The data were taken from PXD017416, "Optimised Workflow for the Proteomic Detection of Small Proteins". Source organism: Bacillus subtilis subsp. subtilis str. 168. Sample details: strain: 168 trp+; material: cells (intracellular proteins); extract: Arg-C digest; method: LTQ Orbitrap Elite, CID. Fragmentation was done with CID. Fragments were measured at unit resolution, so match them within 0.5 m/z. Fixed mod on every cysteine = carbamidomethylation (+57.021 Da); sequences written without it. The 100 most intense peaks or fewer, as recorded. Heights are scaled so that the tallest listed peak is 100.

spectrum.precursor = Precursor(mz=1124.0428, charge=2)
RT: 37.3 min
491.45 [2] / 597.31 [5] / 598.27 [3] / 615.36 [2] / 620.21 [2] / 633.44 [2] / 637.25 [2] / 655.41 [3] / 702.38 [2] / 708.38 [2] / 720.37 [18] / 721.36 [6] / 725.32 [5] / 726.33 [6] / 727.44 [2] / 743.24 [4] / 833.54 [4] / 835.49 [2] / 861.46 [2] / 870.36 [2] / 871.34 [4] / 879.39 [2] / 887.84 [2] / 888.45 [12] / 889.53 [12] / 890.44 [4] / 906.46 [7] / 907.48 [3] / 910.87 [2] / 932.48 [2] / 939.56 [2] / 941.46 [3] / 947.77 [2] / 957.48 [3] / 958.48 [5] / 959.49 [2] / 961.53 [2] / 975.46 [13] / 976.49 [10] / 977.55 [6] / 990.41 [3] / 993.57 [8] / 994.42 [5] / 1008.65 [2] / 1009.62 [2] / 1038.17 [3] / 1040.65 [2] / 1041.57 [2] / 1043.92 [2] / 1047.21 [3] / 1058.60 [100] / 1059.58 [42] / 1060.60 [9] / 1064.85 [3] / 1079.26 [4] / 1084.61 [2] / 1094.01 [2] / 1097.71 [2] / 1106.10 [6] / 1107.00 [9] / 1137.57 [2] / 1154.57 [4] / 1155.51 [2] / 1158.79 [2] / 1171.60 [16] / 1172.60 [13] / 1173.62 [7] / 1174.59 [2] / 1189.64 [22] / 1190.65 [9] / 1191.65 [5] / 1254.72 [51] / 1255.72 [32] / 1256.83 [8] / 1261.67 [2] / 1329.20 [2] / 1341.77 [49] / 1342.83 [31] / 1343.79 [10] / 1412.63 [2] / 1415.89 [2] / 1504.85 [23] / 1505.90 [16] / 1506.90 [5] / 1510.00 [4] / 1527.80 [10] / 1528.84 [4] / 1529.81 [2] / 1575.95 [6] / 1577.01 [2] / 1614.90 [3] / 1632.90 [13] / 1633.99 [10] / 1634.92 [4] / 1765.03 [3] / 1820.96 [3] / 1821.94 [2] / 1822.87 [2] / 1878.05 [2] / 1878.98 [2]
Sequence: GPNTGGMGAYSPVPQISEETVR (0.99)
Mods: none
Theoretical neutral mass: 2246.0637 Da
Precursor error: +3.2 ppm
Bonds covered: 13 of 21
Fragment assignments: b7-H2O = 597.31, y5 = 633.44, b8-NH3 = 655.41, y6 = 720.37, y6 isotope = 721.36, b9-H2O = 725.32, b9-NH3 = 726.33, b9-NH3 isotope = 727.44, b9 = 743.24, y7 = 833.54, b10-H2O = 888.45, b10 = 906.46, b10 isotope = 907.48, y8 = 961.53, b11-H2O = 975.46, b11 = 993.57, b11 isotope = 994.42, y20++ = 1047.21, y9 = 1058.60, y9 isotope = 1059.58, b13-H2O = 1171.60, b13 = 1189.64, b13 isotope = 1190.65, y11 = 1254.72, y11 isotope = 1255.72, y12 = 1341.77, y12 isotope = 1342.83, y13 = 1504.85, y13 isotope = 1505.90, b16 = 1527.80, b16 isotope = 1528.84, y14 = 1575.95, y14 isotope = 1577.01, y15 = 1632.90, y15 isotope = 1633.99, y17 = 1820.96, y17 isotope = 1821.94, y18 = 1878.05, y18 isotope = 1878.98